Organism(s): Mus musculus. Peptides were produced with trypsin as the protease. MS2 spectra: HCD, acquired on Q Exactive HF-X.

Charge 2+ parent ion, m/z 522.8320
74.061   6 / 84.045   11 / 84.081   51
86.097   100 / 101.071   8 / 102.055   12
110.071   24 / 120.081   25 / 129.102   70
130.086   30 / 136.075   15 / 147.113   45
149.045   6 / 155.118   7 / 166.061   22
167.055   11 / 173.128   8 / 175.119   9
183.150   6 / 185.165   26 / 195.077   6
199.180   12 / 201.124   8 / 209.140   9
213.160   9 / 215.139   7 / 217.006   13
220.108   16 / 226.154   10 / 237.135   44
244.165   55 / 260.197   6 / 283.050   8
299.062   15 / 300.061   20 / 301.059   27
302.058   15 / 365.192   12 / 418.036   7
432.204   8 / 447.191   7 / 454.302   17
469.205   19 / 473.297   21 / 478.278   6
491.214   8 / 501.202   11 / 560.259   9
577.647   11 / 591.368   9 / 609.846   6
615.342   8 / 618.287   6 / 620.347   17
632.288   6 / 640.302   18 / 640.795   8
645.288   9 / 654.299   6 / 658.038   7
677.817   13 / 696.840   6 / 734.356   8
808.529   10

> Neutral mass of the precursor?
Multiplying (m/z − 1.00728) by 2 gives a neutral mass of 1043.649 Da.

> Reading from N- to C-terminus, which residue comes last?
It is lysine (K).

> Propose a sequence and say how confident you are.
VHQLLPLPK
Match confidence: almost certain, 99%

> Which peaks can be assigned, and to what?
m/z 147.113: y1
m/z 244.165: y2
m/z 454.302: y4
m/z 808.529: y7
m/z 473.297: y8^2
m/z 237.135: b2
m/z 365.192: b3
m/z 478.278: b4
m/z 129.102: y1-H2O
m/z 130.086: y1-NH3
m/z 226.154: y2-H2O
m/z 209.140: a2
m/z 84.045: immonium Q-NH3
m/z 84.081: immonium K-NH3
m/z 86.097: immonium L/I
m/z 101.071: immonium Q
m/z 110.071: immonium H

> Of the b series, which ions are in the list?
b2, b3 and b4.

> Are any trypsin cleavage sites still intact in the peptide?
Missed cleavages: none.

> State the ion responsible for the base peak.
m/z 86.097 is labelled immonium L/I, which refers to the immonium ion of leucine or isoleucine.

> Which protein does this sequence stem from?
Mediator of RNA polymerase II transcription subunit 12 (Med12, A2AGH6), residues 1636 to 1644.